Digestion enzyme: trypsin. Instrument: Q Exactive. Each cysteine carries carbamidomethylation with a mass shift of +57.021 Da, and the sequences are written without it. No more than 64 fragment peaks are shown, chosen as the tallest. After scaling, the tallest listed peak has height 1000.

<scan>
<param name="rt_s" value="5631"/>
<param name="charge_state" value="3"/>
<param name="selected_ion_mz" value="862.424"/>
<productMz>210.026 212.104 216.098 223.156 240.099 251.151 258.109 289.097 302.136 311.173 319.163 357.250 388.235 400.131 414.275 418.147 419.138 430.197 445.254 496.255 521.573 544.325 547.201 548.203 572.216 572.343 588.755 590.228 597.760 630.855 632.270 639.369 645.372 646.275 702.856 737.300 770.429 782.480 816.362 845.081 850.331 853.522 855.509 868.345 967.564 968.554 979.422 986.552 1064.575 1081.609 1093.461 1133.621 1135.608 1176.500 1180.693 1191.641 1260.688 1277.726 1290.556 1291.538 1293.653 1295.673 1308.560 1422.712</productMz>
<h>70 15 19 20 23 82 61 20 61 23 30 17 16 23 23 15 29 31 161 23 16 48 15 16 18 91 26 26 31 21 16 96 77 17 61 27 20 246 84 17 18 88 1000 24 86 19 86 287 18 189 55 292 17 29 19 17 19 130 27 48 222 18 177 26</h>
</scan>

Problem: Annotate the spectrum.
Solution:
m/z 357.250: y3
m/z 414.275: y4
m/z 572.343: y6
m/z 782.480: y8
m/z 853.522: y9
m/z 967.564: y10
m/z 1081.609: y11
m/z 1277.726: y13
m/z 639.369: y13 2+
m/z 251.151: b2
m/z 816.362: b7
m/z 979.422: b8
m/z 1093.461: b9
m/z 597.760: b10 2+
m/z 1308.560: b11
m/z 1064.575: y11-NH3
m/z 1260.688: y13-NH3
m/z 630.855: y13-NH3 2+
m/z 1176.500: b10-H2O
m/z 588.755: b10-H2O 2+
m/z 1290.556: b11-H2O
m/z 1291.538: b11-NH3
m/z 646.275: b11-NH3 2+
m/z 223.156: a2
m/z 216.098: internal GTG
m/z 311.173: internal NPV
m/z 496.255: internal PVNNA

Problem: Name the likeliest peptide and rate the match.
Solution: HLYEGTDYNTNPVNNAPIGTGPLK (99%)

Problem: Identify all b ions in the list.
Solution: b2, b7, b8, b9, b10 and b11.

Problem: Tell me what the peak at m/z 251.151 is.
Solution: The ion observed at m/z 251.151 is b2. It represents the first 2 residues (HL), charge 1+.

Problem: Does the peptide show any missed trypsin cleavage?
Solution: No missed cleavages.

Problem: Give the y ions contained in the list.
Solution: y3, y4, y6, y8, y9, y10, y11 and y13.